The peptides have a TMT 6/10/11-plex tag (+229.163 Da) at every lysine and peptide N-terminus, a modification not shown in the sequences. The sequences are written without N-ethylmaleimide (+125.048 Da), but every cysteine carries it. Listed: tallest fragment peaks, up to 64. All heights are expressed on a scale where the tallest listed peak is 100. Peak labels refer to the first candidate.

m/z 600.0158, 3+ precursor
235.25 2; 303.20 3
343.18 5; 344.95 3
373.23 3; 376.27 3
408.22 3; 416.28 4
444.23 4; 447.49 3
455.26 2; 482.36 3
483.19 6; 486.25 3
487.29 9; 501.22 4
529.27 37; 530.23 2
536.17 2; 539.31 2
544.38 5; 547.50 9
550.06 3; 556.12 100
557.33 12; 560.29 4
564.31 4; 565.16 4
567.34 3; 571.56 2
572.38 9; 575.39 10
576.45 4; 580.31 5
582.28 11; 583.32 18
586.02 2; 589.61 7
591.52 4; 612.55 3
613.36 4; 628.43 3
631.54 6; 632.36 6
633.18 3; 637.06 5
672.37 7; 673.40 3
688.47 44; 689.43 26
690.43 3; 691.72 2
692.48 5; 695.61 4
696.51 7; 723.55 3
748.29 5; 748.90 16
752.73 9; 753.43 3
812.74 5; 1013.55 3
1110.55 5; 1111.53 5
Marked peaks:
- 303.20: y2
- 416.28: y3
- 544.38: y4
- 547.50: a3 or y8-NH3++
- 556.12: y8++
- 575.39: b3
- 576.45: b3 iso1
- 612.55: y9++
- 672.37: y5
- 673.40: y5 iso1
- 688.47: b4
- 689.43: b4 iso1
- 748.90: b10++
- 1110.55: y8
Match: VFVLPCIQQIQR
Match confidence: 0.99
PTMs: only the fixed ones
Calculated mass: 1797.0174 Da
Cleavages seen: 6 of 11
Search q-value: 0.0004
Observed mass: 1797.026 Da
Stretches of unproven order: V1-V3, P5-I7, Q11-R12

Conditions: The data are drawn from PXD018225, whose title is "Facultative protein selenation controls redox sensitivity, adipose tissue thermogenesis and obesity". Species: Mus musculus. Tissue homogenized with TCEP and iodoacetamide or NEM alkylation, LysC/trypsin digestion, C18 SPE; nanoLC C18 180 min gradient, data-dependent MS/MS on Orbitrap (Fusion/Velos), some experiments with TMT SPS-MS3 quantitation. The enzyme used for digestion was trypsin. Precursors were fragmented using CID; instrument: LTQ Orbitrap Velos. Expect fragment mass errors of up to 0.5 m/z.